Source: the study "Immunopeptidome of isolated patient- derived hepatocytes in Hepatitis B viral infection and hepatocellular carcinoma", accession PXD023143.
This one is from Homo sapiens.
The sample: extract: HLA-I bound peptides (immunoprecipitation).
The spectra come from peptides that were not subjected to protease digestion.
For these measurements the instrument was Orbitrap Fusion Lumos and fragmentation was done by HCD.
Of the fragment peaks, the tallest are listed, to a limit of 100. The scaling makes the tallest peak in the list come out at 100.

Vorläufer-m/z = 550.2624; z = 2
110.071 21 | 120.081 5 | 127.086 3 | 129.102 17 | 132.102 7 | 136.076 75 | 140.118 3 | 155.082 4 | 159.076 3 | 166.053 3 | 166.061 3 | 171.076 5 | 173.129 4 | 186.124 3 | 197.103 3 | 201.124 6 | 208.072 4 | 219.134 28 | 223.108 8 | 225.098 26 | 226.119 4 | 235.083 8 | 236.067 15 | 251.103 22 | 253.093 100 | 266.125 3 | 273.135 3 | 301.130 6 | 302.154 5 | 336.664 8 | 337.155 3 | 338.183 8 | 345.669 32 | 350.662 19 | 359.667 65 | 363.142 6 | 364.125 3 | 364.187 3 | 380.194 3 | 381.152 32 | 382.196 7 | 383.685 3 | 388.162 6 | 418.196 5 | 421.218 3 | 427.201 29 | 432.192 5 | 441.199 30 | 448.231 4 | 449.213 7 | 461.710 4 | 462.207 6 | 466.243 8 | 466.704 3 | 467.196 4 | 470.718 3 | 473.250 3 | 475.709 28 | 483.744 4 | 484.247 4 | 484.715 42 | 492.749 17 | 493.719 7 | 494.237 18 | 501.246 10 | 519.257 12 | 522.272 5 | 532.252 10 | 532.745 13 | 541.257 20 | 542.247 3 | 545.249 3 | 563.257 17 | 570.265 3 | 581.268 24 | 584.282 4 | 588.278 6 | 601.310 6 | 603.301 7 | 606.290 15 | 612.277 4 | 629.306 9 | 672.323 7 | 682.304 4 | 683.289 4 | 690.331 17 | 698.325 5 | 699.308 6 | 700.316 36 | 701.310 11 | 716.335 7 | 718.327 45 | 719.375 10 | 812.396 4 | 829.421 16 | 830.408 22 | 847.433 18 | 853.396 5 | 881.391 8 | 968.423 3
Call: DHQLSHYSL
Estimated confidence: 0.99
Error: +0.7 ppm
Matched intensity: 74%
Backbone bonds with an ion: 8 of 8
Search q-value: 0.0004
Protein match: Glutathione hydrolase 5 proenzyme (GGT5, P36269)
Location: 370-378
Protein's organism: Homo sapiens
Observed mass: 1098.510 Da
Fragment ions: y1 (132.102), y2 (219.134), y3 (382.196), y4 (519.257), y5 (606.290), y6 (719.375), y7 (847.433), y8^2 (492.749), b2 (253.093), b3 (381.152), b4 (494.237), b5 (581.268), b6 (718.327), b6^2 (359.667), b7 (881.391), b7^2 (441.199), b8 (968.423), b8^2 (484.715), y2-H2O (201.124), y3-H2O (364.187), y4-H2O (501.246), y5-H2O (588.278), y7-H2O (829.421), y7-NH3 (830.408), y8-H2O^2 (483.744), b2-H2O (235.083), b3-H2O (363.142), b3-NH3 (364.125), b5-H2O (563.257), b6-H2O (700.316), b6-H2O^2 (350.662), b7-H2O^2 (432.192), b8-H2O^2 (475.709), a2 (225.098), a4 (466.243), a6 (690.331), a7 (853.396), parent-H2O^2 (541.257), internal YS-CO (223.108), internal YS (251.103), internal HQ (266.125), internal HY-CO (273.135), internal HY (301.130), internal LSH (338.183), internal SHY (388.162), immonium H (110.071), immonium Y (136.076), y8-H2O^2 isotope (484.247)